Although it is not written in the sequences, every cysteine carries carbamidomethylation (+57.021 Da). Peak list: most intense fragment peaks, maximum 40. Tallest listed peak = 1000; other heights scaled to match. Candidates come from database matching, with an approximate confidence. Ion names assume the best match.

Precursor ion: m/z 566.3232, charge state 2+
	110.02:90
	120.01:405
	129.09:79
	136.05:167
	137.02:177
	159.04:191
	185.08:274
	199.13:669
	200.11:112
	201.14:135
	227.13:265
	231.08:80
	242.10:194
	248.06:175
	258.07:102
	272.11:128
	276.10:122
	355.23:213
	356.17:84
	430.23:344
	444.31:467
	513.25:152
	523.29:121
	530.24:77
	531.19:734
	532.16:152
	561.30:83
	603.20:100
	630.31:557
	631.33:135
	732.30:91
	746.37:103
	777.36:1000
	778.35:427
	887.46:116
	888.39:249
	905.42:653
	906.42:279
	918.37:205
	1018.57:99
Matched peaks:
185.08: y1 +R(+10.01)
272.11: y2 +S
430.23: y4 +GT
531.19: y5 +T
630.31: y6 +V
777.36: y7 +F
905.42: y8 +Q
1018.57: y9 +L
227.13: b2 +LL
355.23: b3 +Q
513.25: y5-H2O
887.46: y8-H2O
888.39: y8-NH3
444.31: y8-H2O^2
199.13: a2
120.01: imm(F)
532.16: y5+i
631.33: y6+i
778.35: y7+i
906.42: y8+i
Match: LLQFVTGTSR(+10.01)
Probability: 99%
Other candidates: n/a
Mods: a heavy SILAC label on R10
Chemical formula: C44[13C]6H84N10[15N]4O15
Precursor error: -0.4 ppm
Intensity explained: 75%
Bond coverage: 8 of 9
Precursor neutral mass: 1130.632 Da

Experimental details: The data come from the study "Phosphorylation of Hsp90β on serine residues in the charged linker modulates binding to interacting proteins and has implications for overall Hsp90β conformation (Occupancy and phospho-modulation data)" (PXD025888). The sample is from Homo sapiens. Instrument: Orbitrap Fusion. Expect fragment mass errors of up to 0.5 m/z.